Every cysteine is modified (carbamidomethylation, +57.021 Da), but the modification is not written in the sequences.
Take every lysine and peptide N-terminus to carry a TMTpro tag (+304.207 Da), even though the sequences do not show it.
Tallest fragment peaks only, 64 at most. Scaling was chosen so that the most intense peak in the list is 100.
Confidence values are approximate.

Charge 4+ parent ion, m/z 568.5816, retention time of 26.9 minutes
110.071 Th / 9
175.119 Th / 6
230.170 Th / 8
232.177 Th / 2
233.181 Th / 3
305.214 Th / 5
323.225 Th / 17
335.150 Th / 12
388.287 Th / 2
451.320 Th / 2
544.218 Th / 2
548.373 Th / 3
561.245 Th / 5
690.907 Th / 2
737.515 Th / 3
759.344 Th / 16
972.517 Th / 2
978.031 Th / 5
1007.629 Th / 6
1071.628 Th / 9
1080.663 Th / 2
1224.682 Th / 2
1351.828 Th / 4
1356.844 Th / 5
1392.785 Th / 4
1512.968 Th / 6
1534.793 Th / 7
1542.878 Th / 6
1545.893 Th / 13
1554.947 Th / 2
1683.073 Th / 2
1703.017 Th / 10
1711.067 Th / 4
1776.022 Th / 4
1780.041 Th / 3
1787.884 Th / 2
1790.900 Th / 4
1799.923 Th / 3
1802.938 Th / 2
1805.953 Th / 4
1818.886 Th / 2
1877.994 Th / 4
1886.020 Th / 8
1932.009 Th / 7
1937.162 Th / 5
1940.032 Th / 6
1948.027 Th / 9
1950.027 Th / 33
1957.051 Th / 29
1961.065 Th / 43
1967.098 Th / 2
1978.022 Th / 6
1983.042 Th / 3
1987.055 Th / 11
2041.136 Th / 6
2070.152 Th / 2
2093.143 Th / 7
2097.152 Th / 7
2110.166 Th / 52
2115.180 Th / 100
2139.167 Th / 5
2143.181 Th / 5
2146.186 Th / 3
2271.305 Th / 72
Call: KAGSQKPTPECR
P(correct): 0.90
Mods: only the fixed ones
Molecular formula: C79[13C]21H170N22[15N]6O28S
Matched intensity: 23%
Cleavages seen: 6 of 11
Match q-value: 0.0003
Protein's organism: Rattus norvegicus
Order taken from the database: A2-Q5, P7-T8, P9-E10
Annotated peaks: 2271.305 parent | 759.344 y6 | 335.150 y2 | 1534.793 y11 | 175.119 y1 | 1512.968 b6 | 561.245 y4 | 1937.162 b10 | 305.214 intact tag | 1711.067 b8 | 737.515 b1 | 1080.663 b5 | 544.218 y4-NH3 | 1683.073 a8

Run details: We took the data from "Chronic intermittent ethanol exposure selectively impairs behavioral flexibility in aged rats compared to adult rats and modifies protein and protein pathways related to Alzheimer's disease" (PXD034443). Material from Rattus norvegicus was analysed. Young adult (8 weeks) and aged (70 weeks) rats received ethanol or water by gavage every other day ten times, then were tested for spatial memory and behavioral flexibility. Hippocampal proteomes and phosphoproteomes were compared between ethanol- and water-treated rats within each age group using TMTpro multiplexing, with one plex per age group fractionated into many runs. Sample details: material: hippocampus; time: young adult (8 weeks old at start); tmt mix: ethanol gavage and water gavage rats; fraction: 15. Protease: trypsin. Data acquired on Q Exactive HF.